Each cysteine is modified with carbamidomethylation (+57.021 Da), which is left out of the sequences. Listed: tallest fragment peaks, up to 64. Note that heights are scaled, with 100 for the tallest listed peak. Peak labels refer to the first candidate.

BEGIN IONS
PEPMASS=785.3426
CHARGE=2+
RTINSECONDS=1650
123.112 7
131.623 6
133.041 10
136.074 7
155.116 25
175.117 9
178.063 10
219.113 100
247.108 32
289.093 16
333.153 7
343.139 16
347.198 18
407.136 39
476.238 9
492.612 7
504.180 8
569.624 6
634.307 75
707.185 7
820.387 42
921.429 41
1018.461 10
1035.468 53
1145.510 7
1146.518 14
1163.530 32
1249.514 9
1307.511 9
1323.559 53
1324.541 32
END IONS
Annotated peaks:
175.117: y(1) +R
347.198: y(3) +AT
476.238: y(4) +E
634.307: y(6) +GT
820.387: y(7) +W
921.429: y(8) +T
1035.468: y(9) +N
1163.530: y(10) +Q
1323.559: y(11) +C
247.108: b(2) +M(ox)V
407.136: b(3) +C
1145.510: y(10)-H2O
343.139: b(3)-CH4SO
219.113: a(2)
289.093: internal CQ
504.180: internal CQNT
133.041: immonium C(cam)
Sequence: M(ox)VCQNTWGTEATR
Estimated confidence: 99%
Modified residues: oxidation on M1; Theoretical neutral mass: 1568.6712 Da; Precursor error: -0.3 ppm; Backbone bonds with an ion: 9 of 12; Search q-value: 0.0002; Order not shown by the fragments: M1-V2, G8-T9, A11-T12

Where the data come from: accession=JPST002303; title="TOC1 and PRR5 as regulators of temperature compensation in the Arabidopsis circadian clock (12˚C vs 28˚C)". The analysed material came from Arabidopsis thaliana. Protein digestion was performed with trypsin. Precursors were fragmented using HCD; instrument: Orbitrap Exploris 480.